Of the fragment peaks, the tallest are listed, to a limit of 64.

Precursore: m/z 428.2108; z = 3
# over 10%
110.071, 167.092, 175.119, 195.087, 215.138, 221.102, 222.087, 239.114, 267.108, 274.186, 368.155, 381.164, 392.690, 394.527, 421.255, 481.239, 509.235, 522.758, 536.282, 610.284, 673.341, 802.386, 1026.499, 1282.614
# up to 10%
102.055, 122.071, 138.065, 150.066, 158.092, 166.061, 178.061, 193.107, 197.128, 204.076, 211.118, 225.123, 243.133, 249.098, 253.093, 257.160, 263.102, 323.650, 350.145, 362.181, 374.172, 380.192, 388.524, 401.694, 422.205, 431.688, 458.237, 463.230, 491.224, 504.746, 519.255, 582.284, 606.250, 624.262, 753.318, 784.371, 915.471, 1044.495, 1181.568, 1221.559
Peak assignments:
ion	m/z
y1	175.119
y2	274.186
y3	421.255
y4	536.282
y5	673.341
y6	802.386
y6²⁺	401.694
y7	915.471
y7²⁺	458.237
y8²⁺	522.758
y9	1181.568
y9³⁺	394.527
b2	239.114
b3	368.155
b4	481.239
b5	610.284
b6²⁺	374.172
b7²⁺	431.688
y1-NH3	158.092
y2-NH3	257.160
y4-NH3	519.255
y6-H2O	784.371
y6-H2O²⁺	392.690
y8-H2O	1026.499
y9-H2O²⁺	582.284
b2-H2O	221.102
b3-H2O	350.145
b4-H2O	463.230
a2	211.118
p-H2O³⁺	422.205
p	1282.614
internal-EL-CO	215.138
internal-EL-H2O	225.123
internal-EL	243.133
internal-HE-H2O	249.098
internal-HD	253.093
internal-DF	263.102
internal-HE	267.108
internal-HEL-H2O	362.181
internal-HEL	380.192
internal-HELE	509.235
imm(E)	102.055
imm(H)	110.071
Likeliest peptide: THELEHDFVR - almost certain
Molecular formula: C56H83N17O18
Cleavages seen: 9 of 9
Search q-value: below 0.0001
Protein's organism: Sordaria macrospora
Measured neutral mass: 1281.611 Da
Order not fixed by the main ion series: none

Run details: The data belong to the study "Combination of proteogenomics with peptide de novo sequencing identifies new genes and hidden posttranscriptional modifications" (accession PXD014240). Taxonomy: Sordaria macrospora. The digesting enzyme was trypsin.